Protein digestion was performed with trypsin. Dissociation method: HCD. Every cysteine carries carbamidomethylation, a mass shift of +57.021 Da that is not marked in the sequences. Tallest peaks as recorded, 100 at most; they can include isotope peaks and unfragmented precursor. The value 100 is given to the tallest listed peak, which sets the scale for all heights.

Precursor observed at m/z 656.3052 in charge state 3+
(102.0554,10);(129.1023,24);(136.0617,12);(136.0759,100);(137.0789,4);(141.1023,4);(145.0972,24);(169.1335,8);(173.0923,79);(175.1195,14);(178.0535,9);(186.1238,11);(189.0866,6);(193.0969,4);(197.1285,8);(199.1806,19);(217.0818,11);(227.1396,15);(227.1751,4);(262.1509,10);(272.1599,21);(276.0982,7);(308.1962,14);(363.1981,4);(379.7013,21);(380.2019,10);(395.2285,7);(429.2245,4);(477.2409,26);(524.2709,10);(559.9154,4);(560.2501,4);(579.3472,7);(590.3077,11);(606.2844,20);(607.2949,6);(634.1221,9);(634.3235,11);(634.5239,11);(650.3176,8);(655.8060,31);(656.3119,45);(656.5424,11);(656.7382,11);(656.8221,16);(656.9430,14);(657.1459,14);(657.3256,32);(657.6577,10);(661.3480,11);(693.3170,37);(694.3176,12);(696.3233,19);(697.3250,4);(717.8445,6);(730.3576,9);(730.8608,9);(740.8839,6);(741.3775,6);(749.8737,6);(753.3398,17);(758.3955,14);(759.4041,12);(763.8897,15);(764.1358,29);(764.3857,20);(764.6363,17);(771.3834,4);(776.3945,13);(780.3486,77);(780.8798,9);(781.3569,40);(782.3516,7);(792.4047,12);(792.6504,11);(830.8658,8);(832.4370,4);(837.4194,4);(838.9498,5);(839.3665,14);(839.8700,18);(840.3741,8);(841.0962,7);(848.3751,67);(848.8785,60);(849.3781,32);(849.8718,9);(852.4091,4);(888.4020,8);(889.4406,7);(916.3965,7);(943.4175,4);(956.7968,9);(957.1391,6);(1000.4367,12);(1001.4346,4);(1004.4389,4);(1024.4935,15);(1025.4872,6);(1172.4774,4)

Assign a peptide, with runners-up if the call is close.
{"TAVPPLSEGDGYSSENTSR": "near certain, 99%"}

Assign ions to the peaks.
102.0554 imm E, 136.0759 imm Y, 137.0789 imm Y M+1, 145.0972 a2, 169.1335 int(VP-CO), 173.0923 b2, 175.1195 y1, 189.0866 int(TS), 197.1285 int(VP), 217.0818 int(SE), 262.1509 y2, 272.1599 b3, 308.1962 int(PPL), 363.1981 y3, 395.2285 int(PPLS), 477.2409 y4, 524.2709 int(PPLSE), 579.3472 b6, 606.2844 y5, 693.3170 y6, 694.3176 y6 M+1, 780.3486 y7, 781.3569 y7 M+1, 839.3665 y16-H2O^2, 839.8700 y16-NH3^2, 840.3741 y16-NH3^2 M+1, 848.3751 y16^2, 848.8785 y16^2 M+1, 849.3781 y16^2 M+2, 943.4175 y8, 1000.4367 y9, 1001.4346 y9 M+1, 1024.4935 b11, 1172.4774 y11

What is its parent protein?
Histone-lysine N-methyltransferase SETD2 (SETD2, Q9BYW2), residues 1832 to 1850.

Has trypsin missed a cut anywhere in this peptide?
No site was missed.